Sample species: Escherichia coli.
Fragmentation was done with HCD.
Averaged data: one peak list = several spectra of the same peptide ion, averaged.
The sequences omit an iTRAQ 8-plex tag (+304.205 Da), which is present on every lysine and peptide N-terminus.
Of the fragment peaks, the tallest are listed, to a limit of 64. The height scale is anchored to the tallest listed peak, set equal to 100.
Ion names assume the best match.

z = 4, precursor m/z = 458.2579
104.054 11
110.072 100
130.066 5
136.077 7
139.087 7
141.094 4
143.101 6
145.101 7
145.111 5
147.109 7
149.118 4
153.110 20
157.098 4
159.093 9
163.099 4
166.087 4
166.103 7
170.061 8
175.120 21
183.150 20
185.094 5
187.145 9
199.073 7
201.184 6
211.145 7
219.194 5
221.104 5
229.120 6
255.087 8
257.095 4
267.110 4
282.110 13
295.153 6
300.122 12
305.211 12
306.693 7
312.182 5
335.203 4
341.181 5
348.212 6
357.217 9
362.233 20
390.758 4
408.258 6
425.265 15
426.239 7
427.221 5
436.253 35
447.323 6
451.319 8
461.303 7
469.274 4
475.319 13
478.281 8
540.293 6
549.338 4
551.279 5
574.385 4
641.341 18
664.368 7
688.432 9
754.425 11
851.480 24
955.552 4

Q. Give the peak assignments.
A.
- y1, 175.120
- y2, 312.182
- y3, 425.265
- y4, 540.293
- y5, 641.341
- y6, 754.425
- y7, 851.480
- y7++, 426.239
- b1, 436.253
- b2, 549.338
- b3, 664.368
- y2-NH3, 295.153
- a1, 408.258
- int LP-CO, 183.150
- int LP, 211.145
- int ID, 229.120
- int PLTD, 427.221
- immonium M, 104.054
- immonium H, 110.072
- tag ion, 305.211

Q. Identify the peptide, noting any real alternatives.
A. MIDTTLPLTDIHR (confidence 99%)

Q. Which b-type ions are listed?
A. b1, b2 and b3.

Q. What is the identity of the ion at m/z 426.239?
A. The m/z 426.239 peak is y7++, meaning the last 7 residues (PLTDIHR), charge 2+.